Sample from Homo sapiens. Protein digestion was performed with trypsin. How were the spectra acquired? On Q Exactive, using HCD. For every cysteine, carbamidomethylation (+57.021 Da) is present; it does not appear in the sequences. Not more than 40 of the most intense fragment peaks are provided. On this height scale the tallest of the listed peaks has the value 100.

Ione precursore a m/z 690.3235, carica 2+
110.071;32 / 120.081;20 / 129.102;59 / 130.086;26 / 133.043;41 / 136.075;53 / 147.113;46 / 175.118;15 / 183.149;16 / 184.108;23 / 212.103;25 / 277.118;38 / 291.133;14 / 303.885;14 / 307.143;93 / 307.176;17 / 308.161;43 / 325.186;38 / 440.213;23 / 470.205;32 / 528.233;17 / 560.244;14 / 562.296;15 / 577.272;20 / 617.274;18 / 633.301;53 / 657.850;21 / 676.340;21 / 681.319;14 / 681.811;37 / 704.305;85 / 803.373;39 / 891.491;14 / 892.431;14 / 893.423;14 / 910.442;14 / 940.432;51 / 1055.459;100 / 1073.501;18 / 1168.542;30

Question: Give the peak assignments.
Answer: y1+ +K = 147.11; y2+ +C = 307.14; y3+ +Y = 470.21; y4+ +F = 617.27; y5+ +S = 704.31; y6+ +V = 803.37; y7+ +H = 940.43; y8+ +D = 1055.46; y8++ = 528.23; y9+ +I = 1168.54; y10++ +P = 633.30; b2+ +NP = 212.10; b3+ +I = 325.19; b4+ +D = 440.21; b5+ +H = 577.27; b6+ +V = 676.34; b8+ +SF = 910.44; b9+ +Y = 1073.50; y1-H2O+ = 129.10; y1-NH3+ = 130.09; b3-H2O+ = 307.18; b3-NH3+ = 308.16; b5-NH3+ = 560.24; b8-H2O+ = 892.43; a2+ = 184.11; p-H2O++ = 681.32; p-NH3++ = 681.81; internal PIDHV = 562.30; imm(H) = 110.07; imm(F) = 120.08; imm(C(cam)) = 133.04; imm(Y) = 136.08

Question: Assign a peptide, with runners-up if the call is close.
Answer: NPIDHVSFYCK
Reliability: very strong

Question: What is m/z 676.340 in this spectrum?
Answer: The signal at m/z 676.340 is annotated b6+: the first 6 residues (NPIDHV), charge 1+.

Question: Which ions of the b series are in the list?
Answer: b2, b3, b4, b5, b6, b8 and b9.